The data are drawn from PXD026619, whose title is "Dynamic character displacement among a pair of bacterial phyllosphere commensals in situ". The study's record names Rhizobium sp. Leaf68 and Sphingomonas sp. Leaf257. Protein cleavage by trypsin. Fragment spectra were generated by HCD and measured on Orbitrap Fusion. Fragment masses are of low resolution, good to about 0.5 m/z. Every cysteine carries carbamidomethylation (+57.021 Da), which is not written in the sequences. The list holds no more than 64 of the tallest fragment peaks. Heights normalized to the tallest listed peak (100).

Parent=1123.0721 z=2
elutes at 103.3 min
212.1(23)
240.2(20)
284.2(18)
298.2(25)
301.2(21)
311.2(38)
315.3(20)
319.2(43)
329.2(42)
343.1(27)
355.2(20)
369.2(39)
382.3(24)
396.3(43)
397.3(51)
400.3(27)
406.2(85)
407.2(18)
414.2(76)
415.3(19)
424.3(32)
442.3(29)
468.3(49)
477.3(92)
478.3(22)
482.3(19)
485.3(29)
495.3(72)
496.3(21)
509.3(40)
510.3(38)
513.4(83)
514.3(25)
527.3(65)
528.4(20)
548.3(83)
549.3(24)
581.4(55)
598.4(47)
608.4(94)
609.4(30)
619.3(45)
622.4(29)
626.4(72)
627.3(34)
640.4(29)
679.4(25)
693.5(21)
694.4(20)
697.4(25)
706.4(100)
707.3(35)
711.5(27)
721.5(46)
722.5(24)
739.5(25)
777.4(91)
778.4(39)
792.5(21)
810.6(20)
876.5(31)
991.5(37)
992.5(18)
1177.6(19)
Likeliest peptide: VGTAIALLAEEGEDVASAAASGSR
Posterior probability: 99%
Molecular formula: C93H157N27O37
Precursor error: +2.8 ppm
Explained intensity: 69%
Cleavages seen: 16 of 23
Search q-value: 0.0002
Precursor neutral mass: 2244.130 Da
Residues whose order the peaks leave open: V1-A4, G12-E13, G22-R24
Peak assignments: b3-H2O (240.2), a4 or y3-H2O (301.2), b4-H2O (311.2), y3 (319.2), b4 (329.2), y4 (406.2), y4 iso1 (407.2), a5 (414.2), b5-H2O (424.3), b5 (442.3), y5 (477.3), y5 iso1 (478.3), a6 (485.3), b6-H2O (495.3), b6-H2O iso1 (496.3), b6 (513.4), b6 iso1 (514.3), y6 (548.3), y6 iso1 (549.3), a7 (598.4), b7-H2O (608.4), b7-H2O iso1 (609.4), y7 (619.3), b7 (626.4), b7 iso1 (627.3), y8 (706.4), y8 iso1 (707.3), a8 (711.5), b8-H2O (721.5), b8-H2O iso1 (722.5), b8 (739.5), y9 (777.4), y9 iso1 (778.4), b9-H2O (792.5), b9 (810.6), y10 (876.5), y11 (991.5), y11 iso1 (992.5), y13 (1177.6)